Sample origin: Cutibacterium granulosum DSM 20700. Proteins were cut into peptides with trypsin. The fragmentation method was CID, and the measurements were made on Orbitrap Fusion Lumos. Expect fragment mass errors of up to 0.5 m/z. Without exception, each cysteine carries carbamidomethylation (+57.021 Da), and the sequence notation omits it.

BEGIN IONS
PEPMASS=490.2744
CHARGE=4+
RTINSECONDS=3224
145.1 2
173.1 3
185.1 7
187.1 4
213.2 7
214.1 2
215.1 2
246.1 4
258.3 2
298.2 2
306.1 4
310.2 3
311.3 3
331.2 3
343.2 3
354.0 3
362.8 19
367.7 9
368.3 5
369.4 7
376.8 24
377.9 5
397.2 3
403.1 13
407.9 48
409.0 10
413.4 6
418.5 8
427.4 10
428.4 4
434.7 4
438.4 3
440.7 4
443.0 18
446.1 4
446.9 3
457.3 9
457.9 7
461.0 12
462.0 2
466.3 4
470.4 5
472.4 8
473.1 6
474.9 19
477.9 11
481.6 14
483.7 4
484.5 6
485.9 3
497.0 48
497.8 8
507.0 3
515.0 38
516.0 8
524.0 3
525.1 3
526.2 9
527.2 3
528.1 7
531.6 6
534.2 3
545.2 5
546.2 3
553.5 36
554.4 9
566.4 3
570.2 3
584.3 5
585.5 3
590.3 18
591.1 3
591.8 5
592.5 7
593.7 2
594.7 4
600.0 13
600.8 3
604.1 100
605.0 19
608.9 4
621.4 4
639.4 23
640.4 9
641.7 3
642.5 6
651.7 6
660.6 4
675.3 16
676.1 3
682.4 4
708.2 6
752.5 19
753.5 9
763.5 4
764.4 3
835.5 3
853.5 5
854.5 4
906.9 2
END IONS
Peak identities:
- y10^2, 604.1
- y8^2, 497.0
- y9^2, 553.5
- b7^2, 376.8
- b6, 639.4
- b7, 752.5
- b9-18^2, 474.9
- y10^3, 403.1
- b8^2, 427.4
- b5, 526.2
- b7 isotope, 753.5
- b6 isotope, 640.4
- b8, 853.5
- y6, 763.5
- b3, 310.2
- b2, 173.1
- y3, 331.2
- b5 isotope, 527.2
Suggested sequence: TAHTDLLTITQYLRPSK (secure)
PTMs: none
Formula: C87H144N24O27
Calculated monoisotopic mass: 1957.0633 Da
Precursor error: +2.7 ppm
Explained intensity: 38%
Bonds covered: 9 of 16
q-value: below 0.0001
Protein's organism: Cutibacterium granulosum
Measured neutral mass: 1957.068 Da
Order not fixed by the main ion series: T1-A2, T4-D5, T10-Q11, Y12-R14, P15-K17